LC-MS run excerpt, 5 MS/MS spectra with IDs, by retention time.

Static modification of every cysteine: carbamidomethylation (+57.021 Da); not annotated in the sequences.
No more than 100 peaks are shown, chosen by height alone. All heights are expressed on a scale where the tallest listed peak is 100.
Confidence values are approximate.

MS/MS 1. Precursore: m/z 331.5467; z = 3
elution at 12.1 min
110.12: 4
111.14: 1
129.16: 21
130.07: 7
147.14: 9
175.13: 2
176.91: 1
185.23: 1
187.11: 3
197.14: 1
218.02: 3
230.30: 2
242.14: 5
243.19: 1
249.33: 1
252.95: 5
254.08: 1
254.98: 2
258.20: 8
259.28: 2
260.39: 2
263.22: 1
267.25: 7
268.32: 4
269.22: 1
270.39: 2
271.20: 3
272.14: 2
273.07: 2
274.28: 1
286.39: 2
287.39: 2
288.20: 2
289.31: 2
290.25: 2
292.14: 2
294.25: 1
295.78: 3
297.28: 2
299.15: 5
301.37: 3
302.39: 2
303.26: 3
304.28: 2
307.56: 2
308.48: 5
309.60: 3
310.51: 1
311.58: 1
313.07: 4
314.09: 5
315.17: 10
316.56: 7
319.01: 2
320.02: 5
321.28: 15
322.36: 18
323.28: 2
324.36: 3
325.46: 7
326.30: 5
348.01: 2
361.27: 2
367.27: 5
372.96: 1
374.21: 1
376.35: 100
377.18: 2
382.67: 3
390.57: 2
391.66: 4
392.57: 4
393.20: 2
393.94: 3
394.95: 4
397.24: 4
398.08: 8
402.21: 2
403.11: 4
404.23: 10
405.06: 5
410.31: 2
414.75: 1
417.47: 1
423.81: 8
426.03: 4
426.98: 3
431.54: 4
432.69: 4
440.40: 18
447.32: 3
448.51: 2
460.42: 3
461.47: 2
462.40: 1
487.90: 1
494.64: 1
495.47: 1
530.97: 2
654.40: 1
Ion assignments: y1-H2O = 129.16, y1 = 147.14, b2 = 292.14, b7(2+) or y7-H2O(2+) = 423.81
Top candidate: KYIRATIK (0.90)

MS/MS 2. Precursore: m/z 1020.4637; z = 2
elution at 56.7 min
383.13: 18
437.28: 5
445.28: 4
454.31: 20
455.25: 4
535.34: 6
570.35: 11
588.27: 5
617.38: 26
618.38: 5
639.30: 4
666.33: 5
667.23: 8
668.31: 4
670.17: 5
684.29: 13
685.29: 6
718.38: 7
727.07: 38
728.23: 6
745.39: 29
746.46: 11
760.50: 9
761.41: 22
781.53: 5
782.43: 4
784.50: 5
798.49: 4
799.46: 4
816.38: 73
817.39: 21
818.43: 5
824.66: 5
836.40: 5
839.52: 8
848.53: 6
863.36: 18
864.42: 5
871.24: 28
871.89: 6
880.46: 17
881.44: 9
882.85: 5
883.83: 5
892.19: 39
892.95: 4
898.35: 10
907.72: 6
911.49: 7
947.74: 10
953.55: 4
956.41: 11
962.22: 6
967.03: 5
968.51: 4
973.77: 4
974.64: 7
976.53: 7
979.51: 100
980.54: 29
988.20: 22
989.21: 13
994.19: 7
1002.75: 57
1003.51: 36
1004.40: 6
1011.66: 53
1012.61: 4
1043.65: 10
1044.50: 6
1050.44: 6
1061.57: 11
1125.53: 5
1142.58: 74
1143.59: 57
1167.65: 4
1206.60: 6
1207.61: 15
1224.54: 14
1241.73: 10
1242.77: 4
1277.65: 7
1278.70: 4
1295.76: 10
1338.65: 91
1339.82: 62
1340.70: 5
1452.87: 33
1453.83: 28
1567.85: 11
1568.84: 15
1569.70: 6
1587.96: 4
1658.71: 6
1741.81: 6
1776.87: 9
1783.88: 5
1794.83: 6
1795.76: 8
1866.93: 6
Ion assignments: y3 = 383.13, y4-NH3 = 437.28, a4 = 445.28, y4 = 454.31, b5-H2O = 570.35, b5 = 588.27, y5 = 617.38, y5 13C = 618.38, b6-H2O = 684.29, y12(2+) = 727.07, y6 = 745.39, y6 13C = 746.46, y13(2+) = 784.50, y7-H2O = 798.49, y7 = 816.38, y7 13C = 817.39, y14-H2O(2+) = 839.52, y14(2+) = 848.53, b8-H2O = 880.46, y15(2+) = 892.19, b8 = 898.35, y8 = 979.51, y8 13C = 980.54, precursor-H2O(2+) = 1011.66, b9 = 1061.57, y9-NH3 = 1125.53, y9 = 1142.58, y9 13C = 1143.59, b10-H2O = 1206.60, b10-NH3 = 1207.61, b10 = 1224.54, y10 = 1241.73, y10 13C = 1242.77, b11-H2O = 1277.65, y11 = 1338.65, y11 13C = 1339.82, y12 = 1452.87, y12 13C = 1453.83, y13 = 1567.85, b13-H2O = 1568.84, b15-H2O = 1776.87, b15 = 1794.83
Top candidate: EQSQDNPVYYAQYAHAR (0.99)

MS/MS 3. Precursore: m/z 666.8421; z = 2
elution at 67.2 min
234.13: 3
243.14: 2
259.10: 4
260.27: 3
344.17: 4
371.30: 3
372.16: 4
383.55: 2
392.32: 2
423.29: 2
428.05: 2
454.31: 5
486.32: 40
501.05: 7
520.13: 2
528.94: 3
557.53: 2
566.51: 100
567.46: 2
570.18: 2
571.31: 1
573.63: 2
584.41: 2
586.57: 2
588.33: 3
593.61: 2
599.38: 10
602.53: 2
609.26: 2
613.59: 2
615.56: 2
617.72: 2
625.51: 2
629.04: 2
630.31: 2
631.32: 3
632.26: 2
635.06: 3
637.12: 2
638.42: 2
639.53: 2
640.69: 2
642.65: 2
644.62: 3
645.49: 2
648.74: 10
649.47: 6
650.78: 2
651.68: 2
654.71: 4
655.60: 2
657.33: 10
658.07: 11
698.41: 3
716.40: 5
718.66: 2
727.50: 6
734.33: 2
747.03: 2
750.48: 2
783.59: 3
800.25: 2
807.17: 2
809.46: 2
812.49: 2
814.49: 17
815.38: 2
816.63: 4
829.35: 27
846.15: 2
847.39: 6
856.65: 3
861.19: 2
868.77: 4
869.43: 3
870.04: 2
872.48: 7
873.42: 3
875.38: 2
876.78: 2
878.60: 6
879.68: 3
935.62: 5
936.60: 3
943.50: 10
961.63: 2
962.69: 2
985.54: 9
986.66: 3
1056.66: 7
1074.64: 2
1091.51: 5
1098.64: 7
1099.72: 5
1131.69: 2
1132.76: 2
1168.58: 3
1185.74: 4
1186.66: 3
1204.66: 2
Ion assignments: y2-NH3 = 243.14, b2-H2O = 259.10, y3-H2O = 371.30, y4 = 486.32, b5-H2O = 588.33, y5 = 599.38, precursor-H2O(2+) = 658.07, b6-H2O = 716.40, y6 = 727.50, y7 = 814.49, y7 13C = 815.38, b7-H2O = 829.35, b7 = 847.39, y8 = 943.50, y9 = 1056.66, b10-H2O = 1168.58
Top candidate: EM[+15.9949]IESQLPEIK (0.99)

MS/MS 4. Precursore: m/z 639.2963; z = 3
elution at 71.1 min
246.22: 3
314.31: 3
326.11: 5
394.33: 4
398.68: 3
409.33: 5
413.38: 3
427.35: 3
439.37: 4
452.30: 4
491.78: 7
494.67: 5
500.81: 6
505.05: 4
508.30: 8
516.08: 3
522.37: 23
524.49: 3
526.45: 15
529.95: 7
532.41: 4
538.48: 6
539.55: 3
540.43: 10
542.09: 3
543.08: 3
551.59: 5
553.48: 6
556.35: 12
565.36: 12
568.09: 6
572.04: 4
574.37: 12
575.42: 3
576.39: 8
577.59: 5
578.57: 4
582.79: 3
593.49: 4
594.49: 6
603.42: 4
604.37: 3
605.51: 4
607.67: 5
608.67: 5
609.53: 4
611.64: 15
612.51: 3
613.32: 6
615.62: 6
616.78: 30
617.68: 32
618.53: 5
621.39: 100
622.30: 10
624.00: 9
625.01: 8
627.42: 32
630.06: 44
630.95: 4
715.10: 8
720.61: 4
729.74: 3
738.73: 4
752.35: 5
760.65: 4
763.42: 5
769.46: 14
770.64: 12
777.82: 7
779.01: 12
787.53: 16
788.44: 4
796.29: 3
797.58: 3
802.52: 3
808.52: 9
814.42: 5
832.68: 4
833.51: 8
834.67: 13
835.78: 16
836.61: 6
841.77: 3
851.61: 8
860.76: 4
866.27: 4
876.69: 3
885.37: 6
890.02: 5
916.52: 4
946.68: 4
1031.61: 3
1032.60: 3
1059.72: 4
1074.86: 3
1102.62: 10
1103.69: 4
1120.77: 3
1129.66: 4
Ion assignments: y4 = 452.30, b10-H2O(2+) = 556.35, b10(2+) = 565.36, b11-H2O(2+) = 630.06, y7 = 787.53, y7 13C = 788.44, b7 = 814.42, y15(2+) = 834.67, y8 = 916.52, y9 = 1031.61, y10 = 1102.62, y10 13C = 1103.69
Top candidate: M[+15.9949]TLSHVEADEFSTFASK (0.99)

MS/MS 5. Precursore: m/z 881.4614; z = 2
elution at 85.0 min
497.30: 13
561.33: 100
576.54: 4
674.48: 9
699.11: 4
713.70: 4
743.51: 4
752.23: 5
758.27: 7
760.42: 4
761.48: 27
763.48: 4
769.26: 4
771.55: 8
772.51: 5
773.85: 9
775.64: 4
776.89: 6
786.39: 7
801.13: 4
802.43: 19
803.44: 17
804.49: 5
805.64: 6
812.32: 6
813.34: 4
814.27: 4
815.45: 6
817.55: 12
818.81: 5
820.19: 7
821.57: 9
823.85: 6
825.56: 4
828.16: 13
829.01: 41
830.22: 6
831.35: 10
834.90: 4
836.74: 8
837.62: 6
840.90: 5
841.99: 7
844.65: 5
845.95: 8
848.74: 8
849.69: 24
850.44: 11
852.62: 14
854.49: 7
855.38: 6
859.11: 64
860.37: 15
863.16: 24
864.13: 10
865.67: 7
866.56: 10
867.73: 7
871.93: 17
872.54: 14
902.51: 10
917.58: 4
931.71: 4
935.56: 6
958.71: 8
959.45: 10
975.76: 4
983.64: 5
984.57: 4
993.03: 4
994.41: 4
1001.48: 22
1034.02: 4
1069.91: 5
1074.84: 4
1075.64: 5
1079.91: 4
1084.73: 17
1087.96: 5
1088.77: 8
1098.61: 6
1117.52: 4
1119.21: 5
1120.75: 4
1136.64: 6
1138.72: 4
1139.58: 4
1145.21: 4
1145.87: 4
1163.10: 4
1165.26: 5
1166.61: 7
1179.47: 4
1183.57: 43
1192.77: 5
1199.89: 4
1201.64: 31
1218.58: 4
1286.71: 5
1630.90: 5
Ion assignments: y5 = 561.33, y6 = 674.48, y7-H2O = 743.51, y7 = 761.48, b7 = 831.35, y8 = 860.37, precursor-H2O(2+) = 872.54, b8 = 902.51, b9 = 1001.48, b11-H2O = 1183.57, b11 = 1201.64, y15-H2O = 1630.90
Top candidate: IVEEVM[+15.9949]NAVSIPVM[+15.9949]AK (0.90)

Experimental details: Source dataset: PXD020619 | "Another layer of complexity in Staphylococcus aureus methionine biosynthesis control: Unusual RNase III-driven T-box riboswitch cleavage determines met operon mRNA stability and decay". The sample was sourced from Staphylococcus aureus subsp. aureus str. Newman. The digesting enzyme was trypsin. Fragmentation mode: CID. Fragment tolerance: 0.5 m/z.